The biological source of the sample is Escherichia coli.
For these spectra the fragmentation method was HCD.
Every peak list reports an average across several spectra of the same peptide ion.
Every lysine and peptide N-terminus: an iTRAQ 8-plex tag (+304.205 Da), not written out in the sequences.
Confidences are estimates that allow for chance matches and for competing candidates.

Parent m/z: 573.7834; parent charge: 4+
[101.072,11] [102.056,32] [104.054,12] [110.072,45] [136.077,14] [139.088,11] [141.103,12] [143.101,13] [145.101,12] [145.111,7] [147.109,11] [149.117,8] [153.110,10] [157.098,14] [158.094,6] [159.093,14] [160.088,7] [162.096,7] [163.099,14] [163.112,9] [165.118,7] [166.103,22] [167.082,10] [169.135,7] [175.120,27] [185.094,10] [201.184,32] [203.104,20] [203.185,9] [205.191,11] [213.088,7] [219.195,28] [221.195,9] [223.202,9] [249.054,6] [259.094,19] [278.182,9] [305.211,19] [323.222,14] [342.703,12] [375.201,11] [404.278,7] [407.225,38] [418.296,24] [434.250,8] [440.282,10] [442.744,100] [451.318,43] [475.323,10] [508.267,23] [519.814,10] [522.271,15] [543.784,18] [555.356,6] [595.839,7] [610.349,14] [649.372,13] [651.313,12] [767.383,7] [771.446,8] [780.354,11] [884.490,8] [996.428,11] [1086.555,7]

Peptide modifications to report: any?
Nope.

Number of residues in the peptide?
Peptide length = 17 residues.

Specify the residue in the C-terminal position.
R (arginine).

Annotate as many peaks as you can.
175.120 y1; 375.201 y3; 522.271 y4; 651.313 y5; 780.354 y6; 996.428 y8; 418.296 b1; 555.356 b2; 278.182 b2^2; 342.703 b3^2; 407.225 b4^2; 884.490 b5; 442.744 b5^2; 508.267 b6^2; 1086.555 b7; 543.784 b7^2; 158.094 y1-17; 157.098 int. PS-28; 167.082 int. PS-18; 185.094 int. PS; 259.094 int. EE; 102.056 immonium E; 104.054 immonium M; 110.072 immonium H; 305.211 whole tag

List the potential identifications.
LHEEAMALPSEEEFAER, secure, 99%

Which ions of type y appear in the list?
y1, y3, y4, y5, y6 and y8.

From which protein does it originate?
Ribonuclease E (rne, P21513), residues 505 to 521.

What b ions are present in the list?
b1, b2, b3, b4, b5, b6 and b7.